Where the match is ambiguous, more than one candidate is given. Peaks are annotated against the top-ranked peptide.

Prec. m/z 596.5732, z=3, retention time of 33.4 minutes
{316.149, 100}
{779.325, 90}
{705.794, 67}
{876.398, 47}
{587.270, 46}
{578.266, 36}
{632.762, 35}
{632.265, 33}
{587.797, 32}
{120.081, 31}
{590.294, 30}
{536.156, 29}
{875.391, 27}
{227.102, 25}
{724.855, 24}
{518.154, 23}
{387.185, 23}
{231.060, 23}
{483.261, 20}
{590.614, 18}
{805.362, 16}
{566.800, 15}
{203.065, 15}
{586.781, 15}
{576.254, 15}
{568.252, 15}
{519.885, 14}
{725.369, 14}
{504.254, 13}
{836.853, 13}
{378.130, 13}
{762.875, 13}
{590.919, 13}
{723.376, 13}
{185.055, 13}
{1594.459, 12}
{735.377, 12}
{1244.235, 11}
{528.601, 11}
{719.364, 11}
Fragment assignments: 632.265 is y11(2+), 705.794 is y12(2+) +F, 779.325 is y13(2+) +F, 519.885 is y13(3+), 836.853 is y14(2+) +D, 231.060 is b2 +DD, 378.130 is b3 +F, 203.065 is a2, 120.081 is imm(F), 632.762 is y11(2+) 13C
Candidate peptides:
  DDFFGHYAC[Carbamidomethyl]DQNGNK (confidence 90%)
Modifications: carbamidomethylation on C9; Elemental formula: C76H102N22O27S; Calculated mass: 1786.7005 Da; Error: -1.6 ppm; Precursor neutral mass: 1786.698 Da; Residues the ladder does not order: G5-K15

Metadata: Sample conditions: run type: standard. The data were collected using HCD fragmentation. No biological sample was used; the peptides were synthesised.